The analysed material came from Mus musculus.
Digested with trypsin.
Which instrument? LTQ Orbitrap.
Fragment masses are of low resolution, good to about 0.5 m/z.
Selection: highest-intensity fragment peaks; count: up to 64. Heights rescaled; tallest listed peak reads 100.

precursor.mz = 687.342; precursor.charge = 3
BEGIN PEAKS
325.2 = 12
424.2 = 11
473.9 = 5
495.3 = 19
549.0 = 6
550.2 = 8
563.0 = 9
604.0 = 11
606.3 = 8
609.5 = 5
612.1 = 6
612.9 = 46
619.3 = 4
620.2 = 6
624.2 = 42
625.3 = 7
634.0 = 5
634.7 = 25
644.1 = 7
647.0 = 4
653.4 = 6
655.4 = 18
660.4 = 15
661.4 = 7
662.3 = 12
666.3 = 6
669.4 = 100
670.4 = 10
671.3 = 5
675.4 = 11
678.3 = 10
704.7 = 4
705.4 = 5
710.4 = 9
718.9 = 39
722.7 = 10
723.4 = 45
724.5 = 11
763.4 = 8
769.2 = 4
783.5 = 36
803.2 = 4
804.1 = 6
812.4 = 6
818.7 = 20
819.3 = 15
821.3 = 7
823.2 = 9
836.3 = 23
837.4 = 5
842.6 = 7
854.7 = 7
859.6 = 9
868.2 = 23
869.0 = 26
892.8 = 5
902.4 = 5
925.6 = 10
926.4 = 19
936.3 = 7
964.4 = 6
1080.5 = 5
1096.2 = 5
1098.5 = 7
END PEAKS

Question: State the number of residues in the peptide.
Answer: 18 residues in total.

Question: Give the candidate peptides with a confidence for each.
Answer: ALHEQEIDC(+57.02)QLVEAVDGK(+6.02)
Confidence in the match: 99%

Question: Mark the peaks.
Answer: 325.2 [y(3)]; 424.2 [y(4)]; 495.3 [y(5)]; 563.0 [y(10)++]; 606.3 [y(6)-H2O]; 612.9 [b(10)++]; 624.2 [y(6)]; 625.3 [y(6) M+1]; 660.4 [b(11)-H2O++]; 669.4 [b(11)++]; 705.4 [y(7)-H2O]; 718.9 [b(12)++]; 723.4 [y(7)]; 724.5 [y(7) M+1]; 783.5 [b(13)++]; 818.7 [b(14)++]; 821.3 [b(7)]; 836.3 [y(8)]; 837.4 [y(8) M+1]; 868.2 [b(15)++]; 926.4 [b(16)++]; 936.3 [b(8)]

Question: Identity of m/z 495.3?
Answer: The signal at m/z 495.3 is annotated y(5): the last 5 residues (AVDGK), charge 1+.

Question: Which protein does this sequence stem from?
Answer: Procollagen galactosyltransferase 1 (Colgalt1, Q8K297), residues 356 to 373.

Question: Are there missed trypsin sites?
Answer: None.

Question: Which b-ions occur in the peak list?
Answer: b7, b8, b10, b11, b12, b13, b14, b15 and b16.